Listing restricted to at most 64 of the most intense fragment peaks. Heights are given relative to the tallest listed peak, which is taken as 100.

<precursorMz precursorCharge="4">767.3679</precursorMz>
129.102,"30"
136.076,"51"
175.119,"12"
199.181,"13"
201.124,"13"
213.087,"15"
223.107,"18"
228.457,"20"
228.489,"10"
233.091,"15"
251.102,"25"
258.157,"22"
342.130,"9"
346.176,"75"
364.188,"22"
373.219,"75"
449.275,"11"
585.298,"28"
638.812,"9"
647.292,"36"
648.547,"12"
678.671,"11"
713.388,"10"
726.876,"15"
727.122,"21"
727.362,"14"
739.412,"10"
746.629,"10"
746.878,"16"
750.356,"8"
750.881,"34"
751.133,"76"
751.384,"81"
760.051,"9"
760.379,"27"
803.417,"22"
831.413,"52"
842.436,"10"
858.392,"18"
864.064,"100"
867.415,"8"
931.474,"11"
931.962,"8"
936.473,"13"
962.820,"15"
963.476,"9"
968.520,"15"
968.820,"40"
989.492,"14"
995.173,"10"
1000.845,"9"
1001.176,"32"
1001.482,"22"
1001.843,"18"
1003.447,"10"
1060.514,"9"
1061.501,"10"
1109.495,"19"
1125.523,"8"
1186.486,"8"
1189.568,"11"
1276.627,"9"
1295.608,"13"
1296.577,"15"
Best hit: YSLIPDEEEEKEEAKSAEFEKPDPTR
Match confidence: 99%
Close rivals: none close
Calculated mass: 3065.4353 Da
Share of listed intensity explained: 40%
Cleavages seen: 15 of 25
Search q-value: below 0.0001
Interpreted peaks: 136.08 is imm. Y, 175.12 is y1, 223.11 is a2, 233.09 is b2-H2O, 251.10 is b2, 258.16 is y2-H2O, 342.13 is PDE internal, 346.18 is b3-H2O, 364.19 is b3, 373.22 is y3, 585.30 is y5, 638.81 is y11++, 713.39 is y6, 750.36 is y19+++, 842.44 is y7, 864.06 is y22+++, 867.42 is y15++, 931.47 is y16++, 989.49 is y8, 1060.51 is y18++, 1189.57 is y10, 1276.63 is y11, 1295.61 is y22++

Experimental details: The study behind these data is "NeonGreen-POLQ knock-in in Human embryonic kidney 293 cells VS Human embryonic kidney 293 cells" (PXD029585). Sample origin: Homo sapiens. Conditions of this sample: strain: HEK-293T; material: nuclear extract; extract: mNeonGreen-Trap immunoprecipitation. Digest: trypsin. Acquisition: HCD on Orbitrap Exploris 480.